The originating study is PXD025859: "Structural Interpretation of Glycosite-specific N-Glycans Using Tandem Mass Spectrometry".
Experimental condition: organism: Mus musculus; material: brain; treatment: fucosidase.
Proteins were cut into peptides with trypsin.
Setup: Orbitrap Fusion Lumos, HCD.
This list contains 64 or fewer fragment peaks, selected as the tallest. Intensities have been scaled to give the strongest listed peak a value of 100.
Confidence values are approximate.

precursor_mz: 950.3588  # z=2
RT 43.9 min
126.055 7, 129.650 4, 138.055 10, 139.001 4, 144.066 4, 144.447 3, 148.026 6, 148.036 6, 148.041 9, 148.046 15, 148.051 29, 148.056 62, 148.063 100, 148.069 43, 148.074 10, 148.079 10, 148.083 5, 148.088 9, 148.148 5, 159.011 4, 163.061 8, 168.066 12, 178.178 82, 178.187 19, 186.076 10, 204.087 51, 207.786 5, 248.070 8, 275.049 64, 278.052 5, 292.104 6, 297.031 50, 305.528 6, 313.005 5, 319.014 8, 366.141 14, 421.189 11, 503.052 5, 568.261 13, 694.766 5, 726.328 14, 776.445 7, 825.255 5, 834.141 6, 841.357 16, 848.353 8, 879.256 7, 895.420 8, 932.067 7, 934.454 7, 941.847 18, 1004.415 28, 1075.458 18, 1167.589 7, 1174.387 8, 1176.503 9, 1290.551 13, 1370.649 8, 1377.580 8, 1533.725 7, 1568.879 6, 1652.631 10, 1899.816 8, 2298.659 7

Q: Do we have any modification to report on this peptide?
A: Yes, the peptide bears carbamidomethylation on C2, carbamidomethylation on C4 and carbamidomethylation on C14.

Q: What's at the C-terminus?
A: The residue is lysine (K).

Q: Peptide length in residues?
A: Its length is 16 residues.

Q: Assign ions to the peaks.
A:
mz,ion
248.070,b2
421.189,y3
568.261,y4
726.328,y6
825.255,b7
841.357,y7
879.256,b8-17
941.847,p-17(2+)
1004.415,y8
1075.458,y9
1174.387,b10
1176.503,y10
1290.551,y11
1377.580,y12
1652.631,y14

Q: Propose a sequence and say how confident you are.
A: SC[Carbamidomethyl]DC[Carbamidomethyl]SNTAYDGTFC[Carbamidomethyl]NK
How sure: 99%

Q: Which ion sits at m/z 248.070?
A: The ion observed at m/z 248.070 is b2. It represents the first 2 residues (SC), charge 1+.

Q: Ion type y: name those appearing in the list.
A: y3, y4, y6, y7, y8, y9, y10, y11, y12 and y14.

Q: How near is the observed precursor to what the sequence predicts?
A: m/z calculated: 950.3508. Resulting error: +8.5 ppm.